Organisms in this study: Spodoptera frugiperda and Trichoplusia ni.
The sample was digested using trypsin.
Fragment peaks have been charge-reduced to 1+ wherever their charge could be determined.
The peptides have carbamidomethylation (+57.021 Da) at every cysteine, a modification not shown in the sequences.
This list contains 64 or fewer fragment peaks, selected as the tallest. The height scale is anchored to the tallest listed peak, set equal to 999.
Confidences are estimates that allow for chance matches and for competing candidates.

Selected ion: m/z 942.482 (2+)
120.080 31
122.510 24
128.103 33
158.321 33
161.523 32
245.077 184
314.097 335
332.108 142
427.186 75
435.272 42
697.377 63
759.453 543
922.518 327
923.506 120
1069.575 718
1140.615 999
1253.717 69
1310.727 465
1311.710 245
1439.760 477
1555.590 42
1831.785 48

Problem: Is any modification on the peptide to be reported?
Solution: No, nothing to report.

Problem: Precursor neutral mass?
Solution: The m/z less the proton mass (1.00728), all multiplied by 2, is 1882.949 Da.

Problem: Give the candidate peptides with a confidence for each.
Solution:
1. DESIEGLAFYPNLFLR (confident)

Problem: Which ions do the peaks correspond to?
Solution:
435.272	y3
759.453	y6
922.518	y7
1069.575	y8
1140.615	y9
1253.717	y10
1310.727	y11
1439.760	y12
245.077	b2
332.108	b3
314.097	b3-H2O
427.186	b4-H2O
120.080	immonium F

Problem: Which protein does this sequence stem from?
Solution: Vacuolar protein-sorting-associated protein 36 (LOC118263293, A0A9R0CVW6, Spodoptera frugiperda), residues 384 to 399; the same sequence is also encoded elsewhere (other genes: 2).